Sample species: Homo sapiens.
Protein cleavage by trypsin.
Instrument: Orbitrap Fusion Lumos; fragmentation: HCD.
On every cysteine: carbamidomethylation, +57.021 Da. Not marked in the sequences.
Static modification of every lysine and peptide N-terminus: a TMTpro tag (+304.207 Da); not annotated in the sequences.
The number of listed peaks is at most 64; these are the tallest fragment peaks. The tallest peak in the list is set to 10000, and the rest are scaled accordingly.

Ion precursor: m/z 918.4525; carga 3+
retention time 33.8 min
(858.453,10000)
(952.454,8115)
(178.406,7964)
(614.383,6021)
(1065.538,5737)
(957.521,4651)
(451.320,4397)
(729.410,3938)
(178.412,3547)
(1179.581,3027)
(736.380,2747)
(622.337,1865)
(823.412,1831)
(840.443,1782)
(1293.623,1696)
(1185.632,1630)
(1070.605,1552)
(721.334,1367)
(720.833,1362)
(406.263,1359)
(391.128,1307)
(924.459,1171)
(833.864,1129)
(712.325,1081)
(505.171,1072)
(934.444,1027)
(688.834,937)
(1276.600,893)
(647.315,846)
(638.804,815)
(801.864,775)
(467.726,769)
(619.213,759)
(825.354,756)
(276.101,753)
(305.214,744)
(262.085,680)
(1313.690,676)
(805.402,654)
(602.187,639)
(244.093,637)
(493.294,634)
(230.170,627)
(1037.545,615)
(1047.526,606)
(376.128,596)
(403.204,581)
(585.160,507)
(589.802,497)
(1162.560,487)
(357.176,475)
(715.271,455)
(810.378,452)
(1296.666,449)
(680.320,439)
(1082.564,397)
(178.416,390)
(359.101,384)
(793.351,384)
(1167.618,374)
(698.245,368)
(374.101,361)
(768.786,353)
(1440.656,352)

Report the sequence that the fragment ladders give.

With a charge of 3+, the precursor at m/z 918.4525 amounts to 2752.336 Da as a neutral molecule.

y ladder, read from the C-terminal end, beginning with water plus a proton (19.018):
y1 451.320: +432.302 = K(+304.21)
y2 614.383: +163.063 = Y
y3 729.410: +115.027 = D
y4 858.453: +129.043 = E
y5 957.521: +99.068 = V
y6 1070.605: +113.084 = L/I
y7 1185.632: +115.027 = D
y8 1313.690: +128.058 = Q
Going from the last y ion to the whole peptide (MH+): 1439.65 = a gap (residues unknown)

Here is the b series, read from the N-terminus and starting from a proton (1.007):
b1 406.263: +405.256 = T with the terminal +304.21
b2 493.294: +87.031 = S
b3 622.337: +129.043 = tentatively E
b4 736.380: +114.043 = N
b5 823.412: +87.032 = S
b6 952.454: +129.042 = E
b7 1065.538: +113.084 = L/I
b8 1179.581: +114.043 = N
b9 1293.623: +114.042 = N
b10 1440.656: +147.033 = M(+15.99)

From these steps alone: TS[129.043]NSELNNM[+15.9949]QDLVEDYK. L is written for L/I.

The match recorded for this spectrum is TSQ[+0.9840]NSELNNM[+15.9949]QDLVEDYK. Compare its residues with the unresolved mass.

Q[+0.9840] accounts for the 129.043 gap (calc. 129.043).
The peptide's calculated mass is 2752.336 Da.

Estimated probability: 90%
Next best: TSQN[+0.9840]SELNNM[+15.9949]QDLVEDYK (confidence 10%)
Peaks accounted for, assuming the first: {"y4": 858.45, "b6": 952.45, "y2": 614.38, "b7": 1065.54, "y5": 957.52, "y1": 451.32, "y3": 729.41, "b8": 1179.58, "b4": 736.38, "b3": 622.34, "b5": 823.41, "y4-H2O": 840.44, "b9": 1293.62, "y7": 1185.63, "y6": 1070.61, "b1": 406.26, "int(M[+15.9949]QD)": 391.13, "a6": 924.46, "int(NM[+15.9949]QD)": 505.17, "b6-H2O": 934.44, "b9-NH3": 1276.60, "int(M[+15.9949]Q)": 276.10, "whole tag": 305.21, "int(NM[+15.9949])": 262.09, "y8": 1313.69, "b5-H2O": 805.40, "int(Q[+0.9840]N)": 244.09, "b2": 493.29, "a7": 1037.55, "b7-H2O": 1047.53, "int(NNM[+15.9949])": 376.13, "b8-NH3": 1162.56, "int(ELN)": 357.18, "y8-NH3": 1296.67, "y7-H2O": 1167.62, "b10": 1440.66}